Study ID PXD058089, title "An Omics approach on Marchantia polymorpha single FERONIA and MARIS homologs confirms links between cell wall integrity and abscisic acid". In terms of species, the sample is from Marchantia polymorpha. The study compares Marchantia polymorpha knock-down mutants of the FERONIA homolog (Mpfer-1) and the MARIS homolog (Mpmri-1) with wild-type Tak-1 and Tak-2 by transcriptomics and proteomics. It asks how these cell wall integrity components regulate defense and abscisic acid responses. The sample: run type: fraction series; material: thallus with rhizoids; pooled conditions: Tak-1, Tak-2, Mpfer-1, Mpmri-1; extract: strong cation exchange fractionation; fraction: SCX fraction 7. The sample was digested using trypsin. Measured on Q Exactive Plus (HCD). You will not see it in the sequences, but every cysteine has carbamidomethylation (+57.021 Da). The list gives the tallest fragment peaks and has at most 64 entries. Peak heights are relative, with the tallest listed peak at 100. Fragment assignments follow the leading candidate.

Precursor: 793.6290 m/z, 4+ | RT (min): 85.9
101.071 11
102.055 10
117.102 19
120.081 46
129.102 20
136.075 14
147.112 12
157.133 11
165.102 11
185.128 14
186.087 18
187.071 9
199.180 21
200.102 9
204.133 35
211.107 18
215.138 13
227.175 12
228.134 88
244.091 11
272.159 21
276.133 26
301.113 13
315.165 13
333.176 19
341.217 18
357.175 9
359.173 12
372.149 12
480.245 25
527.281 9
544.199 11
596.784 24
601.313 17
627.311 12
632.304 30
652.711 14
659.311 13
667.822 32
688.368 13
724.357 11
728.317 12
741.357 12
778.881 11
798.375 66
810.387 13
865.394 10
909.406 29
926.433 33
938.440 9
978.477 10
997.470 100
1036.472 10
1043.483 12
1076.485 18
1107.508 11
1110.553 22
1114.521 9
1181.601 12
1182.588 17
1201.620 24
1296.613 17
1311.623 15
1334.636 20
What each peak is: imm(Q) 101.071 | imm(E) 102.055 | imm(F) 120.081 | y1-H2O 129.102 | imm(Y) 136.075 | y1 147.112 | internal-LA-CO 157.133 | internal-LA 185.128 | internal-AN 186.087 | internal-AD 187.071 | internal-AQ 200.102 | y2 204.133 | b2-NH3 211.107 | b2 228.134 | internal-NE 244.091 | internal-DAN 301.113 | y3-H2O 315.165 | y3 333.176 | b3 341.217 | internal-ALGD 357.175 | internal-DANA 372.149 | y4 480.245 | b5 527.281 | b10++ 596.784 | y5 627.311 | b11++ 632.304 | b12-NH3++ 659.311 | b12++ 667.822 | b13++ 724.357 | y6 741.357 | y7 798.375 | b15++ 810.387 | y8-NH3 909.406 | y8 926.433 | b18++ 938.440 | y9 997.470 | y10 1110.553 | y11 1181.601 | y12 1296.613 | b12 1334.636
Likeliest peptide: VQLADKYMNEAALGDANADAIAQGNFFEGK - very strong
Modifications: none
Monoisotopic mass: 3170.4979 Da
Matched intensity: 72%
Backbone bonds with an ion: 20 of 29
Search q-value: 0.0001
Protein: Ribulose bisphosphate carboxylase/oxygenase activase, chloroplastic (AXG93_3242s1460, A0A176WIP6)
Taxon: Marchantia polymorpha
Observed mass: 3170.487 Da